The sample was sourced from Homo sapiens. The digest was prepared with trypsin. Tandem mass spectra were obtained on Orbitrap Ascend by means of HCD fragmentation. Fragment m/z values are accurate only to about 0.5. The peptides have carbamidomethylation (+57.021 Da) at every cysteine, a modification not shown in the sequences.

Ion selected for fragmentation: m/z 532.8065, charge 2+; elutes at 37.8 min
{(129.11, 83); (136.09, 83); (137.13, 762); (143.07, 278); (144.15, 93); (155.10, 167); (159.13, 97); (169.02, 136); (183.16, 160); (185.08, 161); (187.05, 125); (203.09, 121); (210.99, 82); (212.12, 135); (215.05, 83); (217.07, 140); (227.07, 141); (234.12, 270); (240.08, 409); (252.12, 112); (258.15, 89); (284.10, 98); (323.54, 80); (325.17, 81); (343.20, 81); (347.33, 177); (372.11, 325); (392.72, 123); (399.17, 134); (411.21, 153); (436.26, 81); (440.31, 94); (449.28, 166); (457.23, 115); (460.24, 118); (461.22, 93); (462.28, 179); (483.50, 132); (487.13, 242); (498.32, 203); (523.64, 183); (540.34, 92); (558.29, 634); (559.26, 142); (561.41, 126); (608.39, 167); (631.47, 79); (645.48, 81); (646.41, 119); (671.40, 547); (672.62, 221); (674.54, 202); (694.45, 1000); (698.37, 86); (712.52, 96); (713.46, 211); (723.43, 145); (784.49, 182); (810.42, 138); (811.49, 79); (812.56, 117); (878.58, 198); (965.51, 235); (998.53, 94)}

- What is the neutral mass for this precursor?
  The value is 1063.598 Da, the product of (m/z − 1.00728) and 2.

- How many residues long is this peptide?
  10 residues.

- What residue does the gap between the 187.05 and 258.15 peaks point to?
  Observed 71.10, residue mass 71.04, matched to alanine (A).

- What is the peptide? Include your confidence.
  VSALPVVDEK[+8.0142]
Confidence: 99%
Also possible: -

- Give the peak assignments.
  y1-H2O (137.13); y1 (155.10); a2 (159.13); b2 (187.05); b3-H2O (240.08); b3 (258.15); y2 (284.10); a4 (343.20); y3 (399.17); y9²⁺ (483.50); y4 (498.32); y6 (694.45); y8 (878.58); y9 (965.51)

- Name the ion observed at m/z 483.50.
  Assignment for m/z 483.50: y9²⁺, i.e. the last 9 residues (SALPVVDEK), charge 2+.

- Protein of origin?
  5'-AMP-activated protein kinase subunit gamma-1 (PRKAG1, P54619), residues 225 to 234.

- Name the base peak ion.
  The ion y6 accounts for m/z 694.45: the last 6 residues (PVVDEK), charge 1+.

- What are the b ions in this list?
  b2 and b3.